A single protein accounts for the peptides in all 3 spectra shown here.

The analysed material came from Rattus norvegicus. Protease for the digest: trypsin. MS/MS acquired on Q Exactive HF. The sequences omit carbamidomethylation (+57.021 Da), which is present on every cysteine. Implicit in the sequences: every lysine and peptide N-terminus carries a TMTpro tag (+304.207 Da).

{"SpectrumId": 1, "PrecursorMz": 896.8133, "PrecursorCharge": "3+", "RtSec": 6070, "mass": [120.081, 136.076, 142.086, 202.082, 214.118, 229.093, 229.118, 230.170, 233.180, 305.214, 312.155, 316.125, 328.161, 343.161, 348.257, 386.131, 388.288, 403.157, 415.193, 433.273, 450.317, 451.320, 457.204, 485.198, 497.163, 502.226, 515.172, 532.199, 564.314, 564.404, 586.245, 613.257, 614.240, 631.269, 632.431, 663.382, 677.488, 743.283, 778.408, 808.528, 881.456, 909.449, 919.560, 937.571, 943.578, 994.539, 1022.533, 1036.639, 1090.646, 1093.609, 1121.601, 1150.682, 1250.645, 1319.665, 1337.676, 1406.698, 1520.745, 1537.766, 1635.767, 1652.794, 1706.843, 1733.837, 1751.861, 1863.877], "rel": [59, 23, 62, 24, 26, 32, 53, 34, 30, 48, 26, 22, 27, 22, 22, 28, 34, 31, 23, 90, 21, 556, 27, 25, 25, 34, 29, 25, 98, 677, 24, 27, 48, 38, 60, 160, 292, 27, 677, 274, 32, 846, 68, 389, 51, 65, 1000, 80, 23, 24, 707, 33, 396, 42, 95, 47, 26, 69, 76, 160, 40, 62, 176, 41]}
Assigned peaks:
y1 +K: 451.320
y2 +L: 564.404
y3 +I: 677.488
y4 +M: 808.528
y5 +E: 937.571
y6 +V: 1036.639
y7 +N: 1150.682
b1 +Q: 433.273
b2 +M: 564.314
b3 +V: 663.382
b4 +D: 778.408
b5 +M: 909.449
b6 +L: 1022.533
b7 +V: 1121.601
b8 +E: 1250.645
b9 +S: 1337.676
b12 +SNN: 1652.794
b13 +V: 1751.861
y5-H2O: 919.560
b9-H2O: 1319.665
b10-H2O: 1406.698
b11-H2O: 1520.745
b12-NH3: 1635.767
b13-H2O: 1733.837
b14-NH3: 1863.877
a5: 881.456
a6: 994.539
a7: 1093.609
int SN: 202.082
int NV: 214.118
int NN: 229.093
int VE: 229.118
int SNN: 316.125
int NNV: 328.161
int NVE: 343.161
int SSNN: 403.157
int SNNV: 415.193
int NNVE: 457.204
intact tag: 305.214
Sequences that fit:
1. QMVDMLVESSNNVEMILK | 0.99

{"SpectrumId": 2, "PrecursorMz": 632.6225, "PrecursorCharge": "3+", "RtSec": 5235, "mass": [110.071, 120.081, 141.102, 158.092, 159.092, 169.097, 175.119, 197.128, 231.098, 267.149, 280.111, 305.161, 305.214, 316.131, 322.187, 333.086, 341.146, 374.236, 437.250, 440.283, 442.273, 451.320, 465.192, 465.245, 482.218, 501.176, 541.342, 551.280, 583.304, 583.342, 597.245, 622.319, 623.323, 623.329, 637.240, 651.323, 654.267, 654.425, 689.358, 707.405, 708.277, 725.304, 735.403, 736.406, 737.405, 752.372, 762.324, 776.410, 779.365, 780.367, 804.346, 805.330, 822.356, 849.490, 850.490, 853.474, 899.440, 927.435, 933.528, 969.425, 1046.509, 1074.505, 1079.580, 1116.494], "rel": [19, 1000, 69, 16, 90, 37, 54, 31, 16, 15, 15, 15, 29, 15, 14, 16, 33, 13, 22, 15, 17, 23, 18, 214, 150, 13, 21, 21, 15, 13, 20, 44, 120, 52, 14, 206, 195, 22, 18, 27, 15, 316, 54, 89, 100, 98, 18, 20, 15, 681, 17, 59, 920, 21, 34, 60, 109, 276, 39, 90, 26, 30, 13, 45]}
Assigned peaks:
y1 +R: 175.119
y2 +F: 322.187
y3 +C: 482.218
y4 +D: 597.245
y5 +G: 654.267
y6 +A: 725.304
y7 +P: 822.356
y8 +F: 969.425
y9 +F: 1116.494
b1 +C: 465.245
b2 +W: 651.323
b3 +E: 780.367
b4 +F: 927.435
b5 +F: 1074.505
y1-NH3: 158.092
y2-NH3: 305.161
y3-NH3: 465.192
y5-NH3: 637.240
y6-NH3: 708.277
y7-H2O: 804.346
y7-NH3: 805.330
a1: 437.250
a2: 623.329
a3: 752.372
a4: 899.440
a5: 1046.509
int PA-CO: 141.102
int PA: 169.097
int WE: 316.131
int GDC: 333.086
int PAGD: 341.146
int PAGDC: 501.176
F immonium: 120.081
W immonium: 159.092
intact tag: 305.214
Sequences that fit:
1. CWEFFPAGDCFR | 0.99

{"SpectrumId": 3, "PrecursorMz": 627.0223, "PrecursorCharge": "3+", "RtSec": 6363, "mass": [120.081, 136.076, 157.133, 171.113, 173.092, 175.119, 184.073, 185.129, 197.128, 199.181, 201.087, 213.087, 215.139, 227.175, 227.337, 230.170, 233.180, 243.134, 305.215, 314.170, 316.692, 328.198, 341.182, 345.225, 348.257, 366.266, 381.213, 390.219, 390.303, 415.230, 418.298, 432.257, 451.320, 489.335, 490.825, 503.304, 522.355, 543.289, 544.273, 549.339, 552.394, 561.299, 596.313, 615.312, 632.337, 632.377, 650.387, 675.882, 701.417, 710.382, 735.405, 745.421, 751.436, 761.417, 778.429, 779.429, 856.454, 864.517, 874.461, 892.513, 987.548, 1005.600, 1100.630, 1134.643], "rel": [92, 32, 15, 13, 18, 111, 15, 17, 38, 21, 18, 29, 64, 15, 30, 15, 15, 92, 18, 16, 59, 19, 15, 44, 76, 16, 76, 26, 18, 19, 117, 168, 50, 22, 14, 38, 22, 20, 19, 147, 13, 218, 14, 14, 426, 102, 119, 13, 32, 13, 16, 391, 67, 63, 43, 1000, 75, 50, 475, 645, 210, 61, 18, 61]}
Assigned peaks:
y1 +R: 175.119
y3 +GI: 345.225
y4 +S: 432.257
y5 +E: 561.299
y6 +A: 632.337
y7 +L: 745.421
y8 +E: 874.461
y9 +I: 987.548
y10 +I: 1100.630
b1 +L: 418.298
b2 +M: 549.339
b3 +T: 650.387
b4 +E: 779.429
b5 +I: 892.513
b6 +I: 1005.600
b7 +E: 1134.643
y3-NH3: 328.198
y4-NH3: 415.230
y5-H2O: 543.289
y5-NH3: 544.273
y6-NH3: 615.312
y8-H2O: 856.454
b3-H2O: 632.377
b4-H2O: 761.417
a1: 390.303
a4: 751.436
a5: 864.517
int LA-CO: 157.133
int GI: 171.113
int AE-CO: 173.092
int LA: 185.129
int II-CO: 199.181
int AE: 201.087
int EI-CO: 215.139
int II: 227.175
int EI: 243.134
int ELA: 314.170
intact tag: 305.215
Sequences that fit:
1. LMTEIIELAESGIR | 0.99

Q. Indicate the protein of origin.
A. Ryanodine receptor 2 (Ryr2, B0LPN4).